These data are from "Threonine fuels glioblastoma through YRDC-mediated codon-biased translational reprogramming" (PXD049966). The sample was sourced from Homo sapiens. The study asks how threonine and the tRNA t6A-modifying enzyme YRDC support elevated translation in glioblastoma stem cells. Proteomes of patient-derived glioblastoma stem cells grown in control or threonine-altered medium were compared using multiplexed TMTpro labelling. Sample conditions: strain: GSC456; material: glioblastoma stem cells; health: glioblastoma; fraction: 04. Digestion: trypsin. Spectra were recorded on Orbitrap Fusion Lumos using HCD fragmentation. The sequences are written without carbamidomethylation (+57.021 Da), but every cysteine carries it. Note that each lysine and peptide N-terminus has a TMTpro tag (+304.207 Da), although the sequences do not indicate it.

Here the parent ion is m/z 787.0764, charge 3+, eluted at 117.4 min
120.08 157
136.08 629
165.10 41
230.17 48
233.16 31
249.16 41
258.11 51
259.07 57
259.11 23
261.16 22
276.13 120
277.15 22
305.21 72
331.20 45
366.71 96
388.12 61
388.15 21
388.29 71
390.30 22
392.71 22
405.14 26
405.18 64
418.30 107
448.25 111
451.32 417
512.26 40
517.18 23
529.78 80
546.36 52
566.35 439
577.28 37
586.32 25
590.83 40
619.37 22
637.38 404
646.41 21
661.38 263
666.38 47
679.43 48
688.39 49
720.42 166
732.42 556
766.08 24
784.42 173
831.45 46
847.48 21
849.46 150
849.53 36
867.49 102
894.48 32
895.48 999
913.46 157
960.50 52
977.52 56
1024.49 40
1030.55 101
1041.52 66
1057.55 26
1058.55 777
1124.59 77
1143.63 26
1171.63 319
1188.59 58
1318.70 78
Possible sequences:
* LQDAYYIFQEM[+15.9949]ADK (99%)
Calculated monoisotopic mass: 2358.2063 Da
Mass error: +0.5 ppm
Share of listed intensity explained: 85%
From protein: Coatomer subunit epsilon (COPE, O14579)
Precursor neutral mass: 2358.207 Da
Residues the ladder does not order: none
Peak identities:
895.48: b5
1058.55: b6
136.08: Y immonium
732.42: b4
566.35: y2
451.32: y1
637.38: y3
1171.63: b7
661.38: b3
784.42: y4
720.42: y4-CH4SO
120.08: F immonium
913.46: y5
849.46: y5-CH4SO
276.13: internal FQ
418.30: b1
867.49: a5
1030.55: a6
1318.70: b8
1124.59: y7-CH4SO
305.21: tag ion
1041.52: y6
405.18: internal FQE
1188.59: y7
977.52: y6-CH4SO
546.36: b2
258.11: internal QE
249.16: internal YI-CO
512.26: y6-H2O^2
1024.49: y6-NH3
233.16: internal IF-CO
405.14: internal QEM[+15.9949]
1143.63: a7
619.37: y3-H2O
392.71: y4^2
390.30: a1
261.16: internal IF
277.15: internal YI